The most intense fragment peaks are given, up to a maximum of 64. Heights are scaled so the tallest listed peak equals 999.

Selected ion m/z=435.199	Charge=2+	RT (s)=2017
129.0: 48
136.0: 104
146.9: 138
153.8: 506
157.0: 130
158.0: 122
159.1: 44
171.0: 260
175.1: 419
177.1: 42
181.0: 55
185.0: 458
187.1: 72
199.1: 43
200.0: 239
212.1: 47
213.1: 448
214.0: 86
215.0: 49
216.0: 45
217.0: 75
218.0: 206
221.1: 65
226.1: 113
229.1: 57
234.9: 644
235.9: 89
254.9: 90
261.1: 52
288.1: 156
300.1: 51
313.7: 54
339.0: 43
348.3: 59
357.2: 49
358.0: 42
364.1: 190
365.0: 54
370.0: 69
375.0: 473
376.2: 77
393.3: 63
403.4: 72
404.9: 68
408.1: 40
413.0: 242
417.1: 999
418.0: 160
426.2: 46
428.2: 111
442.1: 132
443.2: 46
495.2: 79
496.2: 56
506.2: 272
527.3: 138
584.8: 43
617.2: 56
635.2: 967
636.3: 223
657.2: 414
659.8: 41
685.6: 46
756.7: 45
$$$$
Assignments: 175.1: y1 +R; 288.1: y2 +L; 375.0: y3 +S; 506.2: y4 +M; 635.2: y5 +E; 234.9: b2 +SM(+15.99); 364.1: b3 +E; 495.2: b4 +M; 157.0: y1-H2O; 357.2: y3-H2O; 617.2: y5-H2O; 217.0: b2-H2O; 365.0: b3 isotope; 376.2: y3 isotope; 636.3: y5 isotope
Candidate: SM(+15.99)EMSLR (99%)
Mods: oxidation on M2
Chemical formula: C33H60N10O13S2
Theoretical neutral mass: 868.3783 Da
Matched intensity: 37%
Bond coverage: 5 of 6
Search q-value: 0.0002
Protein: Queuine tRNA-ribosyltransferase (tgt, P0A849)
Species: Escherichia coli
Stretches of unproven order: S1-M2

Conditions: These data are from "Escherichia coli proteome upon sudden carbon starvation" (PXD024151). Source species: Escherichia coli. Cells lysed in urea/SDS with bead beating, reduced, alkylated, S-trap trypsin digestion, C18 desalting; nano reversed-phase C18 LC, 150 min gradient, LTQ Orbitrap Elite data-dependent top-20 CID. Protease used: trypsin. Acquisition details: instrument LTQ Orbitrap Elite, fragmentation CID. The fragment scans are low resolution (about ±0.5 m/z).